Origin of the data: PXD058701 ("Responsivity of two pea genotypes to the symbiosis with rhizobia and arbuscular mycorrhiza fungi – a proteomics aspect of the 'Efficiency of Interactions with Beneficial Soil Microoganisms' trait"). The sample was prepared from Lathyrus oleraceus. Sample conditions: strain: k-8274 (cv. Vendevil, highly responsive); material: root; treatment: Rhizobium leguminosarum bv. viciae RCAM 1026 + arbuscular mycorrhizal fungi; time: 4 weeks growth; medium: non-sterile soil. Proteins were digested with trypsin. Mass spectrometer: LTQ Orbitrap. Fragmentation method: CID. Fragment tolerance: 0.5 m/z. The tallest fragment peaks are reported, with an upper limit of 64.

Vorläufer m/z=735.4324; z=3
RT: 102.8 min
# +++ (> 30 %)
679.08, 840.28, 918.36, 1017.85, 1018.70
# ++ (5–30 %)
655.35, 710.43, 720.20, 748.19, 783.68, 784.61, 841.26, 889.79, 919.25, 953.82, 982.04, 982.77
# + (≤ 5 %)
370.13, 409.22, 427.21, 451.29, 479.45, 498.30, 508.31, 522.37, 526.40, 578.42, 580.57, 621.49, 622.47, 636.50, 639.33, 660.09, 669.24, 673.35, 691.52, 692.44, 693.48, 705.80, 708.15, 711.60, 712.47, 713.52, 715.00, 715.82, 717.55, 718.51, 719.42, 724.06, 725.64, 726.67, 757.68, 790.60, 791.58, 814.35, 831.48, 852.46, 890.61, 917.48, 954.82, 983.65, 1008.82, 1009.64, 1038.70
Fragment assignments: 578.42: y5; 691.52: y6; 790.60: y7; 719.42: y12++; 783.68: y14++; 840.28: y15++; 889.79: y16++; 953.82: y18++; 982.04: y19++; 655.35: y19+++; 1017.85: y20++; 679.08: y20+++; 370.13: b5; 427.21: b6; 526.40: b7; 639.33: b8; 710.43: b9; 508.31: b7-H2O; 692.44: b9-H2O; 918.36: y17++ or y8; 693.48: b9-H2O isotope; 791.58: y7 isotope
Hits:
1) AVAGAGVLAGYDKLQVLVFGKK (confidence 99%)
Modifications: none
Molecular formula: C103H170N26O27
Calculated mass: 2203.2729 Da
Explained intensity: 66%
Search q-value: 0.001
From protein: ADP/ATP translocase (KIW84_055775, A0A9D5AIV8)
Position in protein: 353-374
Organism: Pisum sativum
Observed mass: 2203.275 Da